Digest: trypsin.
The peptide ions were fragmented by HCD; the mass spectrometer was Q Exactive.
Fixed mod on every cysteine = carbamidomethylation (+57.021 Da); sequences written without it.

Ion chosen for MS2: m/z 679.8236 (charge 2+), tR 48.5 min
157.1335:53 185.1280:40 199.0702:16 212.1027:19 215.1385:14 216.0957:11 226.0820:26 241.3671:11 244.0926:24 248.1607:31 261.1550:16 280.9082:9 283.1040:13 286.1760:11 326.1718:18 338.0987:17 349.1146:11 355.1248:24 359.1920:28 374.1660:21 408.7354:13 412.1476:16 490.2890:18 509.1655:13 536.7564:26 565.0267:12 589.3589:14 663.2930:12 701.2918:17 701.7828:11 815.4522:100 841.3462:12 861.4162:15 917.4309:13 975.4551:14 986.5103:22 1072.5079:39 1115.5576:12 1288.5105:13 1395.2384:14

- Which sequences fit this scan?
  ENEGNPEVIETK - very high

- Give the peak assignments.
  248.1607 y2 | 490.2890 y4 | 589.3589 y5 | 815.4522 y7 | 986.5103 y9 | 1115.5576 y10 | 244.0926 b2 | 359.1920 y3-H2O | 226.0820 b2-H2O | 355.1248 b3-H2O | 412.1476 b4-H2O | 216.0957 a2 | 326.1718 int PEV

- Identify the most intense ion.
  The peak at m/z 815.4522 belongs to y7, i.e. the last 7 residues (PEVIETK), charge 1+.

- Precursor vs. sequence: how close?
  -2.6 ppm, based on a calculated m/z of 679.8253.